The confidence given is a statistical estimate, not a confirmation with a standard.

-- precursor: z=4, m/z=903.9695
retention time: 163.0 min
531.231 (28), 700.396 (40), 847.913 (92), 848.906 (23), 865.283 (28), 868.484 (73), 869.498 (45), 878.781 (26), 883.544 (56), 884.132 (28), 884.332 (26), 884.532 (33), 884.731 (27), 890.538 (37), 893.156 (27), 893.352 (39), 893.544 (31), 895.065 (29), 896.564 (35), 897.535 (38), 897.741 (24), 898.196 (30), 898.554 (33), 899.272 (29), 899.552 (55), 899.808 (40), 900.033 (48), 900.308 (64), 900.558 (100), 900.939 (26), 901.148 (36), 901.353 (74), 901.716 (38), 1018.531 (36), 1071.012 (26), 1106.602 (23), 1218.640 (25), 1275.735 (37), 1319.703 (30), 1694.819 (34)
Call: LFGLGASLLTQASTLMSVQPEADTQGQPAPSKGSPK, probability 60%; alternatively other, probability 40%
Observed mass: 3611.849 Da
What each peak is:
531.231 (28) "unassigned", 700.396 (40) "y(7)", 847.913 (92) "y(17)^2+", 848.906 (23) "unassigned", 865.283 (28) "unassigned", 868.484 (73) "y(9)", 869.498 (45) "unassigned", 878.781 (26) "unassigned", 883.544 (56) "unassigned", 884.132 (28) "unassigned", 884.332 (26) "unassigned", 884.532 (33) "unassigned", 884.731 (27) "unassigned", 890.538 (37) "unassigned", 893.156 (27) "unassigned", 893.352 (39) "unassigned", 893.544 (31) "unassigned", 895.065 (29) "unassigned", 896.564 (35) "unassigned", 897.535 (38) "unassigned", 897.741 (24) "unassigned", 898.196 (30) "unassigned", 898.554 (33) "unassigned", 899.272 (29) "unassigned", 899.552 (55) "unassigned", 899.808 (40) "unassigned", 900.033 (48) "unassigned", 900.308 (64) "unassigned", 900.558 (100) "unassigned", 900.939 (26) "unassigned", 901.148 (36) "unassigned", 901.353 (74) "unassigned", 901.716 (38) "unassigned", 1018.531 (36) "unassigned", 1071.012 (26) "unassigned", 1106.602 (23) "unassigned", 1218.640 (25) "unassigned", 1275.735 (37) "unassigned", 1319.703 (30) "unassigned", 1694.819 (34) "y(17)"

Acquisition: The study covers Macaca mulatta and Rattus norvegicus. Sample conditions: material: dorsolateral prefrontal cortex; time: 25.3 years of age; age group: aged; extract: heat-stable fraction, total lysate (unenriched). Proteins were cut into peptides with trypsin. The mass spectrometer used for acquisition was Q Exactive.